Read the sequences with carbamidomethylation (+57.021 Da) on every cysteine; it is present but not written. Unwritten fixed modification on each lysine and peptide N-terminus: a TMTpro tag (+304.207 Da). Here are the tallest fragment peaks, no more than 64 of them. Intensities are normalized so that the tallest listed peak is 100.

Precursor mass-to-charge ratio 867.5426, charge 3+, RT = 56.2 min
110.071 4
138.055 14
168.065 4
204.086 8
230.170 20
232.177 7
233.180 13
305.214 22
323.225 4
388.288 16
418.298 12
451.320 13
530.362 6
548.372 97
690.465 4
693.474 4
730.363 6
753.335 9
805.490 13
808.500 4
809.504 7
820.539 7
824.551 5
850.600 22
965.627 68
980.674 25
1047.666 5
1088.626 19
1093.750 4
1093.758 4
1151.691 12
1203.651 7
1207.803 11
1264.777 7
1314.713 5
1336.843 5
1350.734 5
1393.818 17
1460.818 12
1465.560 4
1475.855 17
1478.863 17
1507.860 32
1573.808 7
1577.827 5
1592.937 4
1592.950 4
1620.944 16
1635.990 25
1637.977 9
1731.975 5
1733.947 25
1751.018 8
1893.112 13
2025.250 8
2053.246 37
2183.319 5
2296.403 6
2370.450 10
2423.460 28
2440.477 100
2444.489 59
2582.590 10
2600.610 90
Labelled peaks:
305.214  tag ion
418.298  b1
451.320  y1
530.362  y2-H2O
548.372  y2
850.600  b2
965.627  b3
980.674  y3
1093.758  y4
1151.691  b5
1207.803  y5
1264.777  b6
1336.843  y6
1393.818  b7
1507.860  b8
1592.950  a9
1620.944  b9
1635.990  y9
1751.018  y10
2025.250  a10
2053.246  b10
2183.319  y11
2600.610  parent
Likeliest peptide: LKN(deam)GELENIKPK
ID confidence: 99%
Error: +0.2 ppm | Share of listed intensity explained: 51% | Cleavages seen: 10 of 11 | Neutral mass: 2599.606 Da

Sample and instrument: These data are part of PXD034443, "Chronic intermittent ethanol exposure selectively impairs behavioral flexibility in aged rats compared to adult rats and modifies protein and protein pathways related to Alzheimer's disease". Sample: Rattus norvegicus. Conditions of this sample: material: hippocampus; time: aged (70 weeks old at start); tmt mix: ethanol gavage and water gavage rats; fraction: 11. Protein digestion was performed with trypsin. Measured on Q Exactive HF.